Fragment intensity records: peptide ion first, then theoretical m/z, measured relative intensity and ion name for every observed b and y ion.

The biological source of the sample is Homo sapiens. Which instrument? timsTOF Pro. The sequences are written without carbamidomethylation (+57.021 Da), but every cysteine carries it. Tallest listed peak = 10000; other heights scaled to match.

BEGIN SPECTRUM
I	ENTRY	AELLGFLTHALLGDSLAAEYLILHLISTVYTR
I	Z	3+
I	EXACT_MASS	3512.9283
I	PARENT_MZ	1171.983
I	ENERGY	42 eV
"Ion m/z","RelativeIntensity","ion"
"427.255","5376","b4"
"601.848","1932","y10^2+"
"631.345","10000","b6"
"726.378","8657","y6"
"839.462","8740","y7"
"845.477","4453","b8"
"861.975","9077","b17^2+"
"1089.605","5293","y9"
"1202.689","4707","y10"
END SPECTRUM

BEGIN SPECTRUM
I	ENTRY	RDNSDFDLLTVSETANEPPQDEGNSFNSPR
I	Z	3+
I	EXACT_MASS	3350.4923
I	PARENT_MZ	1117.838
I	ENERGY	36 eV
"Ion m/z","RelativeIntensity","ion"
"473.247","667","y4"
"722.826","10000","y13^2+"
"832.892","667","b15^2+"
"850.333","6816","b7"
"878.411","3999","y8"
"930.411","5776","y17^2+"
"954.435","4888","b17^2+"
"963.417","8223","b8"
"1076.501","4443","b9"
"1138.507","7109","y21^2+"
"1177.548","3408","b10"
"1237.551","9702","b22^2+"
"1444.645","5039","y13"
END SPECTRUM

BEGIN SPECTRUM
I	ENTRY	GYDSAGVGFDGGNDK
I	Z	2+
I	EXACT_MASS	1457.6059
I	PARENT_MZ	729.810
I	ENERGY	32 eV
"Ion m/z","RelativeIntensity","ion"
"221.092","2532","b2"
"262.140","1709","y2"
"336.119","3228","b3"
"423.151","3259","b4"
"433.204","2152","y4"
"490.226","4873","y5"
"494.188","8164","b5"
"551.210","3228","b6"
"605.253","7720","y6"
"650.278","3386","b7"
"707.299","2152","b8"
"752.321","2942","y7"
"809.342","3005","y8"
"854.368","1614","b9"
"908.411","1519","y9"
"965.432","10000","y10"
"969.395","2089","b10"
"1036.469","4558","y11"
"1123.501","1930","y12"
"1238.528","1487","y13"
"1312.508","1993","b14"
END SPECTRUM

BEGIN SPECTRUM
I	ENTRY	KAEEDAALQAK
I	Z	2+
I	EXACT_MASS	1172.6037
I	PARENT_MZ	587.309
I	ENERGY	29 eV
"Ion m/z","RelativeIntensity","ion"
"329.182","10000","b3"
"346.208","3438","y3"
"458.225","6562","b4"
"459.293","6665","y4"
"601.367","6406","y6"
"715.326","3699","b7"
"716.394","2240","y7"
"828.410","6196","b8"
"845.436","1927","y8"
"956.468","6304","b9"
"974.479","3699","y9"
"1045.516","1510","y10"
END SPECTRUM

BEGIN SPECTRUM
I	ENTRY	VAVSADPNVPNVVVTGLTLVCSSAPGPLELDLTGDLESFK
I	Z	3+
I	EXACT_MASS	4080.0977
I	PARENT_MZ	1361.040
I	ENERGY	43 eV
"Ion m/z","RelativeIntensity","ion"
"357.213","4114","b4"
"381.213","4177","y3"
"510.256","3101","y4"
"543.277","6836","b6"
"623.340","2974","y5"
"738.367","6455","y6"
"754.373","1772","b8"
"795.388","570","y7"
"853.441","7407","b9"
"865.946","5947","y16^2+"
"896.436","10000","y8"
"901.465","4683","y17^2+"
"944.981","5698","y18^2+"
"1225.112","4746","y23^2+"
"1366.674","5000","y12"
END SPECTRUM

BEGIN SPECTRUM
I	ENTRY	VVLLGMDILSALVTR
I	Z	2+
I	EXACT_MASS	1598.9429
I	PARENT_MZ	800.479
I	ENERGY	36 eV
"Ion m/z","RelativeIntensity","ion"
"199.144","10000","b2"
"276.167","5737","y2"
"312.228","5791","b3"
"375.235","2732","y3"
"425.312","3879","b4"
"482.334","3005","b5"
"488.319","5356","y4"
"559.356","7158","y5"
"613.374","4917","b6"
"646.388","3442","y6"
"728.401","2240","b7"
"759.472","5137","y7"
"841.485","3059","b8"
"872.556","2952","y8"
"987.583","2952","y9"
"1118.624","1093","y10"
"1175.645","2788","y11"
"1288.729","3989","y12"
"1401.813","3606","y13"
END SPECTRUM

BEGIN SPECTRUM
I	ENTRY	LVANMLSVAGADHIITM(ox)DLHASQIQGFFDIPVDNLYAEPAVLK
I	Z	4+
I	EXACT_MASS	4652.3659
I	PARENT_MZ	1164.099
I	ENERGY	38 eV
"Ion m/z","RelativeIntensity","ion"
"260.197","2546","y2"
"527.355","3193","y5"
"656.398","2037","y6"
"714.890","10000","y13^2+"
"771.432","6206","y14^2+"
"890.498","4028","y8"
"899.502","2361","b9"
"1003.582","1250","y9"
"1279.646","2407","b13"
"1428.773","463","y13"
"1613.307","2268","b30^2+"
END SPECTRUM

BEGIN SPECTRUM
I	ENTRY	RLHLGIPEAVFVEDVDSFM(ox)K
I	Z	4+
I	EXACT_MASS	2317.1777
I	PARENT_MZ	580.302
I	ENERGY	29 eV
"Ion m/z","RelativeIntensity","ion"
"260.671","603","b4^2+"
"394.250","5225","b7^2+"
"407.251","7285","b3"
"441.217","2512","y3"
"458.772","4121","b8^2+"
"494.290","2964","b9^2+"
"528.249","4824","y4"
"543.825","5576","b10^2+"
"577.357","4221","b5"
"617.359","5127","b11^2+"
"643.276","9951","y5"
"690.441","4875","b6"
"742.344","10000","y6"
"857.371","2211","y7"
"916.536","2764","b8"
"956.474","2664","y17^2+"
"986.414","7036","y8"
"987.573","3418","b9"
"1086.642","3418","b10"
"1233.710","1558","b11"
END SPECTRUM

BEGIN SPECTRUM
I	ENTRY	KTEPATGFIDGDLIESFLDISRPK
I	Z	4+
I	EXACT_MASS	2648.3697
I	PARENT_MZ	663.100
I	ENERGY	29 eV
"Ion m/z","RelativeIntensity","ion"
"359.193","5576","b3"
"416.714","9180","b8^2+"
"456.245","4043","b4"
"473.256","6724","b9^2+"
"488.285","4590","y8^2+"
"527.282","5410","b5"
"530.769","5356","b10^2+"
"596.322","5464","y10^2+"
"600.383","3552","y5"
"628.330","5630","b6"
"652.864","4810","y11^2+"
"685.352","1038","b7"
"715.410","5957","y6"
"766.920","10000","y13^2+"
"795.430","6011","y14^2+"
"828.494","6558","y7"
"832.420","7158","b8"
"852.944","7266","y15^2+"
"909.486","7378","y16^2+"
"975.562","3442","y8"
"983.020","3879","y17^2+"
"1060.531","3936","b10"
"1062.594","2842","y9"
"1191.637","1202","y10"
"1232.579","3059","b12"
"1304.721","3279","y11"
END SPECTRUM